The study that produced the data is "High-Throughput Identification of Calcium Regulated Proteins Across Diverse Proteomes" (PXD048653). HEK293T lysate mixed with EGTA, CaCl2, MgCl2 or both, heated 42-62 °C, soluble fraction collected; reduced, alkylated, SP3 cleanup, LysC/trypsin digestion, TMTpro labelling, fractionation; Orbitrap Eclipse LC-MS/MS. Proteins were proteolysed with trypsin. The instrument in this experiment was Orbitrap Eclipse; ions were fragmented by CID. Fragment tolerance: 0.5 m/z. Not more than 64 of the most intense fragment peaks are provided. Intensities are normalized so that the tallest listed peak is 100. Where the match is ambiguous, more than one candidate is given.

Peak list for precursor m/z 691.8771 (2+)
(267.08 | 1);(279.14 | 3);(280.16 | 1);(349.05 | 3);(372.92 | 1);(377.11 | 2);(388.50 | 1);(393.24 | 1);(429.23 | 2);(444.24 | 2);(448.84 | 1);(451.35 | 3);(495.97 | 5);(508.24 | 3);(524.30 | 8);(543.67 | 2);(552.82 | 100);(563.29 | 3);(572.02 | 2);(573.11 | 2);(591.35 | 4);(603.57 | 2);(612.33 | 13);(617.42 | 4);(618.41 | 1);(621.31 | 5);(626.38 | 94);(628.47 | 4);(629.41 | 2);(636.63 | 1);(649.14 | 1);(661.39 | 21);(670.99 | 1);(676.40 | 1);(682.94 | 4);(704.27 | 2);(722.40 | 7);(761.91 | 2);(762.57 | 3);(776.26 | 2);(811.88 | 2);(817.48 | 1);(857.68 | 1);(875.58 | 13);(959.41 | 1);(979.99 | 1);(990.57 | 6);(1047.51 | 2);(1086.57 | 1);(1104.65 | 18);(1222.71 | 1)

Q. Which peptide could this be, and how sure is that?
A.
#1 [+304.2071]-ADAVTLDGGFI (prob. 99%)

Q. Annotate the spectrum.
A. 279.14: y2, 393.24: y4, 508.24: y5, 621.31: y6, 722.40: y7, 661.39: b4, 762.57: b5, 875.58: b6, 990.57: b7, 1104.65: b9, 682.94: prec-H2O++

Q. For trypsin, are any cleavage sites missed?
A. Zero.